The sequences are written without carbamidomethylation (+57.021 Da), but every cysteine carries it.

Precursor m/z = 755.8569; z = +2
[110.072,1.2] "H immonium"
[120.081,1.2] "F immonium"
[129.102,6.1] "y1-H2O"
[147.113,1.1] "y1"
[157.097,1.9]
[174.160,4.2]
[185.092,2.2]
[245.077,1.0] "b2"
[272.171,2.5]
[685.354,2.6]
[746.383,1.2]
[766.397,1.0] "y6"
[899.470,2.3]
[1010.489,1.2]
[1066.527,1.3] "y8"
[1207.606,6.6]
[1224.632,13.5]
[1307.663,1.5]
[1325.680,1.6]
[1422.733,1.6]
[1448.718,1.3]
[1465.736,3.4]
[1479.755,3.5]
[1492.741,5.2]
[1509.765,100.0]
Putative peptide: DEISHYLTEEFK
P(correct): 0.90
Elemental formula: C68H99N15O24
Error: +0.3 ppm
Intensity explained: 8%
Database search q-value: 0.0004

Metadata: Sample origin: Xenopus laevis. Recorded for this sample: material: calvaria bone (frontoparietal); time: stage NF60 (metamorphic tadpole). The proteins had been digested by trypsin. The mass spectrometer was Q Exactive HF-X. Charge deconvolution was applied to those fragments whose charge was readable.